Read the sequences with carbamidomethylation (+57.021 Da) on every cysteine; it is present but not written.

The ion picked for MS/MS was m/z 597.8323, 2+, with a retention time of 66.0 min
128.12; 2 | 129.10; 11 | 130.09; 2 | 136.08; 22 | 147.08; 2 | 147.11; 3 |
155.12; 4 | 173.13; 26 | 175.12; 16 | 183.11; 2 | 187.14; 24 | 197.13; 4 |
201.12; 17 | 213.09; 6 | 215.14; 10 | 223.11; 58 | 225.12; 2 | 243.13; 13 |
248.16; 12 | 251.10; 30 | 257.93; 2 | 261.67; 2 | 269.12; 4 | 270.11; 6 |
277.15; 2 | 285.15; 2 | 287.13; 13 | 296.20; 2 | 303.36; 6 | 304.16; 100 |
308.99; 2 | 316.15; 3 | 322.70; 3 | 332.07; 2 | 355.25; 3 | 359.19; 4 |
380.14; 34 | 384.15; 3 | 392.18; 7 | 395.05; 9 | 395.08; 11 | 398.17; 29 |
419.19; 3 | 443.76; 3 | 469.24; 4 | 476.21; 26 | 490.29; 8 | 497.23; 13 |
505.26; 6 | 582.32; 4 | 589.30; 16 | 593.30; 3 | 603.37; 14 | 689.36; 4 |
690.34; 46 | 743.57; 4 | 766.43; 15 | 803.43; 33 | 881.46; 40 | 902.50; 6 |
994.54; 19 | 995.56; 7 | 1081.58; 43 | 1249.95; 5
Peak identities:
147.11: y1+ +K
248.16: y2+ +T
490.29: y4+ +LE
603.37: y5+ +L
766.43: y6+ +Y
881.46: y7+ +D
994.54: y8+ +L
1081.58: y9+ +S
201.12: b2+ +LS
129.10: y1-H2O+
130.09: y1-NH3+
359.19: y3-H2O+
183.11: b2-H2O+
296.20: b3-H2O+
173.13: a2+
316.15: int(SLD)
392.18: int(LDY)
505.26: int(LDYL)
136.08: immonium Y
Peptide call: LSLDYLLETK
Probability: 99%
Calculated monoisotopic mass: 1193.6544 Da; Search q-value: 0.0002; From protein: Putative signal recognition particle 19 kD protein (G4VIQ2); Organism: Schistosoma mansoni; Order not fixed by the main ion series: L7-E8

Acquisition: The sample derives from Schistosoma mansoni. Conditions of this sample: material: esophageal fragment of adult worm; time: adult, 45 days after mouse infection. The peptides come from proteins digested with trypsin. The mass spectrometer was Q Exactive HF.